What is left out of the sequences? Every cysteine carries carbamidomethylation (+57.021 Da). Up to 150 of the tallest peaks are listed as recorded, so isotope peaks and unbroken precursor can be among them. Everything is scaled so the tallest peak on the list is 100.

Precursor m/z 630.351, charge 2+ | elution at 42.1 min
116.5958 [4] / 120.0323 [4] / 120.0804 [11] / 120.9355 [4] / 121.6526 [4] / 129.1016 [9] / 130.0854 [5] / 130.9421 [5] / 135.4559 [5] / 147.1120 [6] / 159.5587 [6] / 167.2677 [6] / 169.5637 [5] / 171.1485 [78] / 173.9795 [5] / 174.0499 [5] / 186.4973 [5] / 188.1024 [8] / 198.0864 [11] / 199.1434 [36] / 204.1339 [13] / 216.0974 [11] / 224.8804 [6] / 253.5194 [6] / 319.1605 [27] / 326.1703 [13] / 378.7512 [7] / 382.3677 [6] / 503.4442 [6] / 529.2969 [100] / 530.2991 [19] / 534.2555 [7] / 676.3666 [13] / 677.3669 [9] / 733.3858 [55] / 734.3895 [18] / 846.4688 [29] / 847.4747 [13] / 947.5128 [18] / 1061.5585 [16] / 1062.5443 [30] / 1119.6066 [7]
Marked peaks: imm F = 120.0804; y1-H2O = 129.1016; y1-NH3 = 130.0854; y1 = 147.1120; a2 = 171.1485; internal-NT-CO = 188.1024; internal-NT-H2O = 198.0864; b2 = 199.1434; y2 = 204.1339; internal-NT = 216.0974; y3 = 319.1605; internal-PID = 326.1703; y5 = 529.2969; y5 13C = 530.2991; y6 = 676.3666; y6 13C = 677.3669; y7 = 733.3858; y7 13C = 734.3895; y8 = 846.4688; y8 13C = 847.4747; y9 = 947.5128; y10 = 1061.5585
Candidate peptides:
  VVNTLGFPIDGK: 99%
Modified residues: none | Elemental formula: C58H94N14O17 | Share of listed intensity explained: 80% | Cleavages seen: 9 of 11 | From protein: ATP synthase subunit alpha (atpA, A5FL34) | Protein positions: 108-119 | Protein's organism: Flavobacterium johnsoniae | Neutral mass: 1258.687 Da

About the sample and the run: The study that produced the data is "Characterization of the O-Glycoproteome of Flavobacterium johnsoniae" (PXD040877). Sample species: Flavobacterium johnsoniae UW101. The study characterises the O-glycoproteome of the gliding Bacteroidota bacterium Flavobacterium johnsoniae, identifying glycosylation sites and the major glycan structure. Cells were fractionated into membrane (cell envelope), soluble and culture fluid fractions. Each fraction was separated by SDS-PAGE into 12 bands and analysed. Sample details: strain: UW101; extract: SDS-PAGE gel bands, trypsin digest. Protease for the digest: trypsin. Acquisition was done on Orbitrap Fusion Lumos.